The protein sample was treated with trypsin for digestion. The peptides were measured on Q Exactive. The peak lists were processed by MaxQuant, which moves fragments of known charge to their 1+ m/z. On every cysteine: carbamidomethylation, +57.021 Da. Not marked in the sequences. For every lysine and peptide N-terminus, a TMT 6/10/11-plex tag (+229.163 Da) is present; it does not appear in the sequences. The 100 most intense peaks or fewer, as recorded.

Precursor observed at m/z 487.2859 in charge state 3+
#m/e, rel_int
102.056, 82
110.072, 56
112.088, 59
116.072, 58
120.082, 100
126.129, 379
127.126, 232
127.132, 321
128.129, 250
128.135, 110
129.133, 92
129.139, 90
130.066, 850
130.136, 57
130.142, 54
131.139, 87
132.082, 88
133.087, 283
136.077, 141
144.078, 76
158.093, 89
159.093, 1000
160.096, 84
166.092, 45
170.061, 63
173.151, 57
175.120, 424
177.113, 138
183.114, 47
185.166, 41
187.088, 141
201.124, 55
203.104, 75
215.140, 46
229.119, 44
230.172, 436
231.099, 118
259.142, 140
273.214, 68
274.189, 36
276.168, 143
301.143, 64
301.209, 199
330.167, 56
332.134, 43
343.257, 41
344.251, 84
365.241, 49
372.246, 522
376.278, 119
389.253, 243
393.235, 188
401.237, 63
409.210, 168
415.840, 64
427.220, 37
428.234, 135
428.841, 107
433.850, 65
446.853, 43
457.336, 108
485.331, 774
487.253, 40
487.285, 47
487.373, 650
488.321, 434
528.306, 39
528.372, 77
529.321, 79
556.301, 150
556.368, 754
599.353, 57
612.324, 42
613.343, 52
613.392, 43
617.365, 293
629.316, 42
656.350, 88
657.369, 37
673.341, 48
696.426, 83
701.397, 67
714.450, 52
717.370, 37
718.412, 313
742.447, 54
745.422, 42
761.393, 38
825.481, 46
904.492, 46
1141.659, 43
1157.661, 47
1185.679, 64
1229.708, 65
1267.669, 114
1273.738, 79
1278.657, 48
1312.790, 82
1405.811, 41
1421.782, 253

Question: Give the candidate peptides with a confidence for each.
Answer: AALAWTEVLTR
Confidence: high, 99%

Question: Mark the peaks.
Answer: 175.120: y1, 276.168: y2, 389.253: y3, 617.365: y5, 718.412: y6, 904.492: y7, 301.209: b1, 372.246: b2, 485.331: b3, 556.368: b4, 742.447: b5, 158.093: y1-NH3, 259.142: y2-NH3, 599.353: y5-H2O, 825.481: b6-H2O, 273.214: a1, 344.251: a2, 457.336: a3, 528.372: a4, 714.450: a5, 201.124: internal EV-CO, 203.104: internal TE-CO, 215.140: internal LT, 229.119: internal EV, 231.099: internal TE, 330.167: internal TEV, 102.056: E immonium, 112.088: R-NH3 immonium, 159.093: W immonium, 230.172: cleaved tag, 126.129: reporter, 127.126: reporter, 127.132: reporter, 128.129: reporter, 128.135: reporter, 129.133: reporter, 129.139: reporter, 130.136: reporter, 130.142: reporter, 131.139: reporter, 160.096: W immonium 13C

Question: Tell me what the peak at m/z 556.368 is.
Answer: It is b4 at m/z 556.368: the first 4 residues (AALA), charge 1+.

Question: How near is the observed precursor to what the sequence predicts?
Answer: Error -2.7 ppm vs. calculated m/z 487.2872.

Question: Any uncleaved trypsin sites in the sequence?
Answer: No site was missed.